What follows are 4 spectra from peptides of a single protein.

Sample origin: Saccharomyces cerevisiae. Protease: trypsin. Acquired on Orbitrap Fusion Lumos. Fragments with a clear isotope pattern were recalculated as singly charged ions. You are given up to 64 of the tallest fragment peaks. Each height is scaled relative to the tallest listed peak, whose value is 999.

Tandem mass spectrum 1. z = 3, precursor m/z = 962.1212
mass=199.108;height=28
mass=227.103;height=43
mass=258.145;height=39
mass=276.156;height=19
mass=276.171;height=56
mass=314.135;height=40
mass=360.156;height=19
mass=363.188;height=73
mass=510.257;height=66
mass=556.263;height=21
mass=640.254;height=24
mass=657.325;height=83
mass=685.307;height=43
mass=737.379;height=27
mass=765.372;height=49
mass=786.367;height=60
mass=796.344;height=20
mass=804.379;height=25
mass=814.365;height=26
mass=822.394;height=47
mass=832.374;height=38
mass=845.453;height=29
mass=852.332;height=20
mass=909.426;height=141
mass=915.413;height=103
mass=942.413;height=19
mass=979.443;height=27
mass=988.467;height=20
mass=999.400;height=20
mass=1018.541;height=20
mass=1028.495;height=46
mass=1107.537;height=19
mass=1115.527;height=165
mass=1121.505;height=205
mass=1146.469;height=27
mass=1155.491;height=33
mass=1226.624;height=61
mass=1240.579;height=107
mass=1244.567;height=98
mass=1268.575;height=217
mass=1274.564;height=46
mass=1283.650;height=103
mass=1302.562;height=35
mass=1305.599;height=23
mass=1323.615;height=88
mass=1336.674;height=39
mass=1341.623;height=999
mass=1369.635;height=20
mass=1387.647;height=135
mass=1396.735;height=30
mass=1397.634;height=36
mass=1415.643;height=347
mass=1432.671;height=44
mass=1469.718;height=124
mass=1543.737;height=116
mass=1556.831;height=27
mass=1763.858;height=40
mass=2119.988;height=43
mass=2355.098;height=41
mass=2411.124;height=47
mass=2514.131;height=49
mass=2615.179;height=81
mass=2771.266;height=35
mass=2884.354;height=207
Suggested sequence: IGVTCGPHGSPDFFKPESIEEFFSEK [0.99]
Matched peaks: y11+ = 1341.62, b14+ = 1415.64, b13+ = 1268.58, p+ = 2884.35, b12+ = 1121.51, y9+ = 1115.53, b10+ = 909.43, a14+ = 1387.65, y12+ = 1469.72, b15+ = 1543.74, a13+ = 1240.58, y7+ = 915.41, y10+ = 1244.57, y11-H2O+ = 1323.62, y5+ = 657.33, y23+ = 2615.18, y3+ = 363.19, y4+ = 510.26, y6+ = 786.37, internal-FK = 276.17, b8+ = 765.37, y22+ = 2514.13, b9+ = 822.39, y21+ = 2411.12, y8+ = 1028.50, y18+ = 2119.99, internal-PE = 227.10, internal-PESIEE = 685.31, internal-PES = 314.14, y14+ = 1763.86, y2-H2O+ = 258.15, b14-H2O+ = 1397.63, y25+ = 2771.27, internal-PE-CO = 199.11, a8+ = 737.38, b9-H2O+ = 804.38, internal-PESIE = 556.26, b25++ = 1369.64, y16++ = 988.47, y2+ = 276.16, internal-PDF = 360.16

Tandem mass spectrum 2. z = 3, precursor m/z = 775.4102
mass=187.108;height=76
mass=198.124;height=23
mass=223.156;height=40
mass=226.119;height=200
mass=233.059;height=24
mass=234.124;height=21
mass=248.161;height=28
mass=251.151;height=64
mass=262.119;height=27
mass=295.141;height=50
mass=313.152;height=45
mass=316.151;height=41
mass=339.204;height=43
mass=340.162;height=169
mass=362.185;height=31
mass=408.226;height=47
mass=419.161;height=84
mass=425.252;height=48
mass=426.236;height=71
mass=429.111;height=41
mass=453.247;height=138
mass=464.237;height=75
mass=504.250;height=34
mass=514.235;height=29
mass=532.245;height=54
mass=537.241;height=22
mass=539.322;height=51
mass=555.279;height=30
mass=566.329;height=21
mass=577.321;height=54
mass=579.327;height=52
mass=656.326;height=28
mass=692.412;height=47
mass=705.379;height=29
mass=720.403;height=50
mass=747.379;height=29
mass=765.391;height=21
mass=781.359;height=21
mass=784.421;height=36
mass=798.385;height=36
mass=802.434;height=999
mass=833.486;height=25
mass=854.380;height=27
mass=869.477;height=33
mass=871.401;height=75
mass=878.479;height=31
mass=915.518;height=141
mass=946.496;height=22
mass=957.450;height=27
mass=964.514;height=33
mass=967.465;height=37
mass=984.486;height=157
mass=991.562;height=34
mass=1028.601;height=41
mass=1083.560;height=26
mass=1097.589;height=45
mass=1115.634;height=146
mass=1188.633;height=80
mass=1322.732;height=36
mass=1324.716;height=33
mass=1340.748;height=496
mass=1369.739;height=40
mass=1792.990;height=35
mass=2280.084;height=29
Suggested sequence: SVECLPQNIPQSLIPQISETK [0.99]
Matched peaks: y7+ = 802.43, y12+ = 1340.75, internal-PQ = 226.12, internal-PQN = 340.16, b9+ = 984.49, y10+ = 1115.63, y8+ = 915.52, internal-LPQN = 453.25, b4+ = 419.16, b2+ = 187.11, b8+ = 871.40, y4+ = 464.24, internal-IPQS = 426.24, y5+ = 577.32, b5+ = 532.25, internal-PQSLI = 539.32, internal-PQS-H2O = 295.14, internal-PQS = 313.15, internal-LPQ = 339.20, y9+ = 1028.60, b3+ = 316.15, b9-NH3+ = 967.47, y12-H2O+ = 1322.73, y7-H2O+ = 784.42, y16+ = 1792.99, a5+ = 504.25, internal-PQISE = 555.28, b5-H2O+ = 514.24, y6+ = 705.38, y2+ = 248.16, internal-PQISET = 656.33, b8-NH3+ = 854.38, internal-EC = 233.06, internal-PQ-CO = 198.12

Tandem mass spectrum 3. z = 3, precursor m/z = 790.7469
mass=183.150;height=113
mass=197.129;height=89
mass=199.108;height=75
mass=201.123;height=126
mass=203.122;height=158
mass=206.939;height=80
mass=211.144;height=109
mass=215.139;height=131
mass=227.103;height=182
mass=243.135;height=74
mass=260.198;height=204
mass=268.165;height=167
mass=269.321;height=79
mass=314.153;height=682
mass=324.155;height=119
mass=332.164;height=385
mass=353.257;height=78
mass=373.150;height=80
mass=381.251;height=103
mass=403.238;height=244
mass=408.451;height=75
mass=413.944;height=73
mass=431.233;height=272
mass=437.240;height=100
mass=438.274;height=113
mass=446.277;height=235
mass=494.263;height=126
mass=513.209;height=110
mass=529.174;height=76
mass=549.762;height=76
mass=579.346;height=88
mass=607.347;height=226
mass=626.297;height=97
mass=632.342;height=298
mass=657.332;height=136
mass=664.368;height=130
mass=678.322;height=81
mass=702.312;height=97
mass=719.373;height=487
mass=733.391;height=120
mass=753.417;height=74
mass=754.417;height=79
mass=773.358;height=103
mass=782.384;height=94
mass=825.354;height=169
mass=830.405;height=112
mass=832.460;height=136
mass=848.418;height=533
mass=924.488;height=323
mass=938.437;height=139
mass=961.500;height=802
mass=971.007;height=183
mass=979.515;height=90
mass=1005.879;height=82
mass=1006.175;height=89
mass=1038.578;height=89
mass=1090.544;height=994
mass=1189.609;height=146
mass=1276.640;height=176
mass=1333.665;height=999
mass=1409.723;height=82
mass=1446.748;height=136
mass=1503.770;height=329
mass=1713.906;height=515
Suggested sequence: ISMVPEPLGIGSVELESGEWIK [0.99]
Matched peaks: y12+ = 1333.67, y9+ = 1090.54, y8+ = 961.50, b3-H2O+ = 314.15, y7+ = 848.42, y16+ = 1713.91, y6+ = 719.37, b3+ = 332.16, y14+ = 1503.77, b9+ = 924.49, y5+ = 632.34, b4+ = 431.23, a4+ = 403.24, y3+ = 446.28, internal-PEPLGI = 607.35, y2+ = 260.20, internal-PE = 227.10, y11+ = 1276.64, internal-PLG = 268.17, y10+ = 1189.61, y13+ = 1446.75, b6+ = 657.33, internal-EL-CO = 215.14, b2+ = 201.12, internal-PEPLG = 494.26, internal-PEP = 324.16, internal-PLGIG = 438.27, internal-PL-CO = 183.15, y7-H2O+ = 830.41, internal-PL = 211.14, internal-PLGI = 381.25, internal-PEPL = 437.24, internal-VP = 197.13, internal-GEW = 373.15, internal-PE-CO = 199.11, internal-EL = 243.14

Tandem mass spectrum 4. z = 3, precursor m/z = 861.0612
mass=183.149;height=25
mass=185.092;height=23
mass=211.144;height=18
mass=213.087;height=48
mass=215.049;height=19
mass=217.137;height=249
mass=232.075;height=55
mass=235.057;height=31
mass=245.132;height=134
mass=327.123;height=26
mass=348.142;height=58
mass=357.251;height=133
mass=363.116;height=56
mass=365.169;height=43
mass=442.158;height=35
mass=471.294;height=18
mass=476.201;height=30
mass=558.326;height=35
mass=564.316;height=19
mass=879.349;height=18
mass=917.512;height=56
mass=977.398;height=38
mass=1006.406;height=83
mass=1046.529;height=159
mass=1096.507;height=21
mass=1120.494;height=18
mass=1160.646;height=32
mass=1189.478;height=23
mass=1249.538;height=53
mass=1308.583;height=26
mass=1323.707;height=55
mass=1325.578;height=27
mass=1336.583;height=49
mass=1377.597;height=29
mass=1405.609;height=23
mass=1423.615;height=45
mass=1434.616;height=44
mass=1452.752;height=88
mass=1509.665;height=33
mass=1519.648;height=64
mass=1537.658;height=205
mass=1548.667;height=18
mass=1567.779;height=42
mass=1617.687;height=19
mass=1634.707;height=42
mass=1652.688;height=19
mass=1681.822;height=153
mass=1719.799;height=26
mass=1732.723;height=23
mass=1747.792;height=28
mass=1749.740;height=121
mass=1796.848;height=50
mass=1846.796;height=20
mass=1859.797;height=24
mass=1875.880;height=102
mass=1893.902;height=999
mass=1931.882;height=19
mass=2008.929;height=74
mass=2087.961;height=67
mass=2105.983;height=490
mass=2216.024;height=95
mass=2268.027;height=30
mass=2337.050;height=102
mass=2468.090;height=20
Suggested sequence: IMCQPDPDNDEYSRPYVSNPLK [0.99]
Matched peaks: y16+ = 1893.90, y18+ = 2105.98, a2+ = 217.14, y14+ = 1681.82, b2+ = 245.13, y3+ = 357.25, y20+ = 2337.05, y16-H2O+ = 1875.88, y19-H2O+ = 2216.02, y12+ = 1452.75, y17+ = 2008.93, y18-H2O+ = 2087.96, b3+ = 348.14, internal-MCQ = 363.12, y8+ = 917.51, y11+ = 1323.71, internal-CQ = 232.08, y15+ = 1796.85, internal-PD = 213.09, y13+ = 1567.78, y5+ = 558.33, internal-DPDN = 442.16, y10+ = 1160.65, internal-MC = 235.06, b4+ = 476.20, internal-PL-CO = 183.15, internal-PD-CO = 185.09, y21+ = 2468.09, internal-PL = 211.14, y4+ = 471.29

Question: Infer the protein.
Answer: Urea amidolyase (DUR1,2, P32528).